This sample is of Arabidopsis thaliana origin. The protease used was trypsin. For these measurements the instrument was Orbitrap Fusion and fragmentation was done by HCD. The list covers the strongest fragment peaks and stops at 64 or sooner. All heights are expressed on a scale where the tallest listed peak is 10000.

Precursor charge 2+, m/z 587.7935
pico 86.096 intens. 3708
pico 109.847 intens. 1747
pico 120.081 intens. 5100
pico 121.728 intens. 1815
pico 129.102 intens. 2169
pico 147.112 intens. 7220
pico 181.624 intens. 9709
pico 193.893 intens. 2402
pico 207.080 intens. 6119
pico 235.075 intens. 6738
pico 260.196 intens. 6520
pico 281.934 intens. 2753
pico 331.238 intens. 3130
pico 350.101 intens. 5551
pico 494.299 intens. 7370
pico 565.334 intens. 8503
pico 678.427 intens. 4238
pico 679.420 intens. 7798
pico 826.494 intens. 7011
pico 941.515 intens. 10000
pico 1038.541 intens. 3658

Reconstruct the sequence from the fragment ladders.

The precursor ion at m/z 587.7935 carries charge 2+, so its neutral mass is 1173.572 Da.

Beginning at water plus a proton (19.018), read the y ions from the C-terminus:
y1 147.112: +128.094 = K
y2 260.196: +113.084 = L/I
y3 331.238: +71.042 = A
y4 494.299: +163.061 = Y
y5 565.334: +71.035 = A
y6 678.427: +113.093 = L/I
Taking the last y ion from MH+ leaves 496.15 = a gap that this step does not resolve

b ions, from the N-terminus, starting at a proton (1.007):
b2 235.075: +234.068 = possibly C + M, or M(+15.99) + S (order not shown)
b3 350.101: +115.026 = D

b 350.101 plus y 678.427 differs from the neutral mass plus two protons by 147.06 = F

The steps fix <234.068>DFLAYALK, where a mass stands for residues that they leave open. Leu and Ile weigh the same, so both are written L.

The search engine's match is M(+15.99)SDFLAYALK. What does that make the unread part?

M(+15.99)S weighs 234.067, for the gap of 234.068.
Peptide mass: 1173.574 Da (calculated).

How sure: 0.99
Fragment matches:
ion	m/z
y_1 +K	147.11
y_2 +L	260.20
y_3 +A	331.24
y_4 +Y	494.30
y_5 +A	565.33
y_6 +L	678.43
b_2 +M(+15.99)S	235.08
b_3 +D	350.10
y_1-H2O	129.10
a_2	207.08
immonium L/I	86.10
immonium F	120.08